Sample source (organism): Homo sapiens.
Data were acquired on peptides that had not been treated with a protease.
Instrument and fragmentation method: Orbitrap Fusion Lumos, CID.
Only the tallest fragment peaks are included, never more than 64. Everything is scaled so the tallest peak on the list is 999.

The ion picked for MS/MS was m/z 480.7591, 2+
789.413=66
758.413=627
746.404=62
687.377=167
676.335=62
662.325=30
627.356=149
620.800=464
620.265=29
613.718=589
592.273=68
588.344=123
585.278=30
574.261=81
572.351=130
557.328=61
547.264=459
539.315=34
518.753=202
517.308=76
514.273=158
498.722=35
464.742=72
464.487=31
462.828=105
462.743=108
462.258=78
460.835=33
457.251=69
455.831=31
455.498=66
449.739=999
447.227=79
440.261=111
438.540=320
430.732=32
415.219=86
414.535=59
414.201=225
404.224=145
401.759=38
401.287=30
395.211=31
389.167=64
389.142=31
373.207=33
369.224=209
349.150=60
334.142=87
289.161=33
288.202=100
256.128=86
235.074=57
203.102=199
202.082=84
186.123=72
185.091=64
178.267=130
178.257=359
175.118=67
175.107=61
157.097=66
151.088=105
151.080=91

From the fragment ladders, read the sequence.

Given a precursor m/z of 480.7591 and a charge of 2+, the neutral mass equals 959.504 Da.

Reading the y ions from the C-terminus, with water plus a proton (19.018) as the start:
y1 175.118: +156.100 = R
y2 288.202: +113.084 = L/I
y3 401.287: +113.085 = L/I
y5 572.351: +171.064 = tentatively G + N, order unknown
y6 687.377: +115.026 = D
y7 758.413: +71.036 = A
Remaining mass between the last y ion and MH+: 202.10 = tentatively T + T

b ladder as read from the N-terminus, with a proton (1.007) as the base:
b2 203.102: +202.095 = tentatively A + M, or C + V, or T + T, order unknown
b(n) 389.167: +186.065 = tentatively W, or A + D, or E + G, order unknown

Putting the steps together: <202.095>AD<171.064>LLR. This is not a full sequence. Each L may be isoleucine.

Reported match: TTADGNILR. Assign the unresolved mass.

TT accounts for the 202.095 gap (calc. 202.095).
GN accounts for the 171.064 gap (calc. 171.064).
Whole peptide: calculated 959.504 Da, measured 959.504.

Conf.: 99%
Interpreted peaks:
175.107 a2
175.118 y1
185.091 b2-H2O
203.102 b2
256.128 b3-H2O
288.202 y2
389.167 b4
401.287 y3
572.351 y5
687.377 y6
758.413 y7